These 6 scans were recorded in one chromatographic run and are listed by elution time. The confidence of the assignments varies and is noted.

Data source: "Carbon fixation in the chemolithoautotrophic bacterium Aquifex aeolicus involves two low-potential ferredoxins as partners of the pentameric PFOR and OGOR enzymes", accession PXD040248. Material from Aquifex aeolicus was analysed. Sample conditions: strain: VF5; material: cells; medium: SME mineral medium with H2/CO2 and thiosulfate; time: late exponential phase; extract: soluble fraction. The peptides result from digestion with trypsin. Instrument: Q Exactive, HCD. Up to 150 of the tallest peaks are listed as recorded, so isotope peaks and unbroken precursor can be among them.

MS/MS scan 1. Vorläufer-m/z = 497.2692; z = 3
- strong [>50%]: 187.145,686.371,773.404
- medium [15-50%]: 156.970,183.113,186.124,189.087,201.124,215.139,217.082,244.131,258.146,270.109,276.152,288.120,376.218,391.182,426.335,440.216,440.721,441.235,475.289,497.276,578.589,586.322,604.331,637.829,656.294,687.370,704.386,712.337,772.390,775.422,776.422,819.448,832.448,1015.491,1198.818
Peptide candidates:
* TLGKGEADLEVTQK picked at isotope +1 - 0.99
Formula: C63H109N17O24
Bonds covered: 7 of 13
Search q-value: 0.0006
Organism: Aquifex aeolicus
Precursor neutral mass: 1488.786 Da (M+1 peak)
Peak labels:
376.218: y3
475.289: y4
604.331: y5
832.448: y7
637.829: y12++
215.139: b2
586.322: b6
772.390: b8
258.146: y2-NH3
1015.491: y9-NH3
187.145: a2

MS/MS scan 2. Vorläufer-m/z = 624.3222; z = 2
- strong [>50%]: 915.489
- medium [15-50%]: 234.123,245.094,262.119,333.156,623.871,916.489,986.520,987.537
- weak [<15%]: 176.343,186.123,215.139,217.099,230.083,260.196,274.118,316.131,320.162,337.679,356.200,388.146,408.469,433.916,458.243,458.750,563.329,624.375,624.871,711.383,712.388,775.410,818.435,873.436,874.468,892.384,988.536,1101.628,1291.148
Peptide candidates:
* NFAPSTGVIE(cam)R - 0.35
* something else - 0.65
Precursor neutral mass: 1246.630 Da
Peak labels:
818.435: y7
915.489: y8
458.243: y8++
986.520: y9
262.119: b2
333.156: b3
245.094: b2-NH3
316.131: b3-NH3
234.123: a2
916.489: y8 M+1

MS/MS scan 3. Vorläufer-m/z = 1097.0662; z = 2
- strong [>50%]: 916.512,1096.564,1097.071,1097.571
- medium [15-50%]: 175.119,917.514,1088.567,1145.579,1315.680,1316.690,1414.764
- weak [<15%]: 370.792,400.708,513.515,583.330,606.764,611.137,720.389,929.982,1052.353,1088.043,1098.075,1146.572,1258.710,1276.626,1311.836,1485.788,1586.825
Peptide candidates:
* YGLGQSTAVGIGGDPVHGLTHR picked at isotope +1 - 0.99
Formula: C95H150N30O30
Bonds covered: 11 of 21
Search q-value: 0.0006
Organism: Aquifex aeolicus
Precursor neutral mass: 2192.118 Da (M+1 peak)
Peak labels:
175.119: y1
583.330: y5
720.389: y6
916.512: y8
1088.567: y10
1145.579: y11
1315.680: y13
1414.764: y14
1485.788: y15
1586.825: y16
929.982: y19++
1276.626: b14
1088.043: prec-NH3++
1096.564: prec++
917.514: y8 M+1
1097.071: prec++ M+1
1097.571: prec++ M+2
1098.075: prec++ M+3
1146.572: y11 M+1
1316.690: y13 M+1

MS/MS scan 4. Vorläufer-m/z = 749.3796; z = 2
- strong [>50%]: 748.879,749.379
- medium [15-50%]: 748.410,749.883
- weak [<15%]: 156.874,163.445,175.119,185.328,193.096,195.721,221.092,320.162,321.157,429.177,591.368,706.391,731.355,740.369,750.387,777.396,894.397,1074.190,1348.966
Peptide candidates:
* GYVLNEDDFIRR picked at isotope +1 - 0.90
Formula: C66H101N19O21
Bonds covered: 5 of 11
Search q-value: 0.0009
Organism: Aquifex aeolicus
Precursor neutral mass: 1496.745 Da (M+1 peak)
Peak labels:
175.119: y1
591.368: y4
706.391: y5
221.092: b2
320.162: b3
193.096: a2
740.369: prec-NH3++
748.879: prec++
749.379: prec++ M+1
749.883: prec++ M+2
750.387: prec++ M+3

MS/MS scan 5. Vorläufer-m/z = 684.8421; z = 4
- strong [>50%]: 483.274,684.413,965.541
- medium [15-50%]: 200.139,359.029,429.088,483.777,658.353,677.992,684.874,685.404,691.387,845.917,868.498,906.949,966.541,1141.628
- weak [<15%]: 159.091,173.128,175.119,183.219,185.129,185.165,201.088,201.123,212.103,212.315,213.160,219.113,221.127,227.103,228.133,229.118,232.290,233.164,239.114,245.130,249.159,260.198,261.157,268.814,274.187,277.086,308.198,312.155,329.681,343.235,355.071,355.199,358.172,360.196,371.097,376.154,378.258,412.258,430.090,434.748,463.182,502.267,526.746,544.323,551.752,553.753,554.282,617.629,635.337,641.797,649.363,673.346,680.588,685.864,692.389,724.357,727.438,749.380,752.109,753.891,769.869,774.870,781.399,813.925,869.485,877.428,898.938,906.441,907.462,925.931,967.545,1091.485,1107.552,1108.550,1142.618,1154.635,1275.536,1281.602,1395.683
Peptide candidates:
* VEM(ox)PEKFPYGDEAFIPPLPKEER picked at isotope +2 - 0.90
Formula: C126H188N28O38S
Bonds covered: 6 of 22
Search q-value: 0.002
Organism: Aquifex aeolicus
Precursor neutral mass: 2735.339 Da (M+2 peak)
Peak labels:
175.119: y1
658.353: y5
329.681: y5++
434.748: y7++
965.541: y8
483.274: y8++
229.118: b2
376.154: b3
312.155: b3-CH4SO
201.123: a2
308.198: internal IPP
355.199: internal PEK
463.182: internal DEAF
502.267: internal PEKF
483.777: y8++ M+1
966.541: y8 M+1
967.545: y8 M+2

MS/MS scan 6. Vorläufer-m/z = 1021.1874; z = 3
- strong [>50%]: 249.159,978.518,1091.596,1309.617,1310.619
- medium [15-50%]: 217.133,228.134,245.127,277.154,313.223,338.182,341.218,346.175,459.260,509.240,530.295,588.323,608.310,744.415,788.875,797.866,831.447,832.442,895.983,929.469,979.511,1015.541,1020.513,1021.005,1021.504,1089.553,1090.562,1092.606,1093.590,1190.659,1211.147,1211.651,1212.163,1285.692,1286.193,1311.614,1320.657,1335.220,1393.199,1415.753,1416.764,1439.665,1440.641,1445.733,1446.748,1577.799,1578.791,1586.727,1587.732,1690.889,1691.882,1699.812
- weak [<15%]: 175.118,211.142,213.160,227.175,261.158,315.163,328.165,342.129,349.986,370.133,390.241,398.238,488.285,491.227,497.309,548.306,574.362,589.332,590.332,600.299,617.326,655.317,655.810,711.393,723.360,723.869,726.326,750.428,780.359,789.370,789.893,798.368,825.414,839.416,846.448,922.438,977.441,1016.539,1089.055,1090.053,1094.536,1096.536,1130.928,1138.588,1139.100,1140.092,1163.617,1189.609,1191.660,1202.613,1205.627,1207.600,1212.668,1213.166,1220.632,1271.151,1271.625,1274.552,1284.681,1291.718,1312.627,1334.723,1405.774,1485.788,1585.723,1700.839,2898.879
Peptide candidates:
* IYPFTYVGDNTVIGDNTVIFSGVHIYR picked at isotope +1 - 0.99
Formula: C143H210N34O41
Bonds covered: 15 of 26
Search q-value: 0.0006
Organism: Aquifex aeolicus
Precursor neutral mass: 3060.540 Da (M+1 peak)
Peak labels:
175.118: y1
338.182: y2
588.323: y4
744.415: y6
831.447: y7
978.518: y8
1091.596: y9
1190.659: y10
1291.718: y11
1405.774: y12
1577.799: y14
1690.889: y15
1089.055: y20++
1138.588: y21++
277.154: b2
249.159: a2
328.165: internal PFT-H2O
346.175: internal PFT
509.240: internal YPFT
608.310: internal PFTYV
589.332: y4 M+1
590.332: y4 M+2
1089.553: y20++ M+1
1090.053: y20++ M+2
1090.562: y20++ M+3
1092.606: y9 M+1
1139.100: y21++ M+1
1191.660: y10 M+1
1578.791: y14 M+1
1691.882: y15 M+1